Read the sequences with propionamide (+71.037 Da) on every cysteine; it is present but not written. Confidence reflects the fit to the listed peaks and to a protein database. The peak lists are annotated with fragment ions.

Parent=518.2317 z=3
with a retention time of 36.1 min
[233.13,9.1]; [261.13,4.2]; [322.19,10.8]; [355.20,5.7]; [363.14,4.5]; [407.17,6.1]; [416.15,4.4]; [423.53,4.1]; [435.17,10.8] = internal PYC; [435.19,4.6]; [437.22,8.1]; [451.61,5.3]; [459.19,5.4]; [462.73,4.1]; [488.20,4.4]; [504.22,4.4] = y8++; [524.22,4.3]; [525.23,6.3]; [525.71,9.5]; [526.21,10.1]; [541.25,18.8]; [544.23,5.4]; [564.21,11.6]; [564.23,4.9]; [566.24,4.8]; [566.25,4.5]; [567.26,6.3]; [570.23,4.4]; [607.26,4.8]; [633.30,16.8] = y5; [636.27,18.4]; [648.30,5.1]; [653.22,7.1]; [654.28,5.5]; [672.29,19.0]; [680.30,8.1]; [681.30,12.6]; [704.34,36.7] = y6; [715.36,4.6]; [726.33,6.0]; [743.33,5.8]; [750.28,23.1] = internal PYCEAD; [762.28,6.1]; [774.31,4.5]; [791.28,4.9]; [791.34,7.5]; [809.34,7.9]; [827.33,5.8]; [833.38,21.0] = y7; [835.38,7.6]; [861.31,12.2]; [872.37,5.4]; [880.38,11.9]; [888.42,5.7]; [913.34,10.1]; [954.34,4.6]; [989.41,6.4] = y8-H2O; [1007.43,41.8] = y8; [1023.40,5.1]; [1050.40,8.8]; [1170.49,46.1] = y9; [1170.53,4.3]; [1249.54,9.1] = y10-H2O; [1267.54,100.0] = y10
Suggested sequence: DGLPYCEADYHAK (very strong)
Modifications: only the fixed ones
Precursor error: +4.4 ppm
Intensity explained: 45%
From protein: Actin-binding LIM protein 2 (ABLIM2, Q6H8Q1)
Species: Homo sapiens

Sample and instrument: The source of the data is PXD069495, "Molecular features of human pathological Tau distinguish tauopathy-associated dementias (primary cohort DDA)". Organism of origin: Homo sapiens. Experimental condition: material: cerebral cortex; clinical group: Alzheimer disease; extract: sarkosyl-insoluble fraction. Peptides were produced with trypsin as the protease. The mass spectrometer was timsTOF Pro.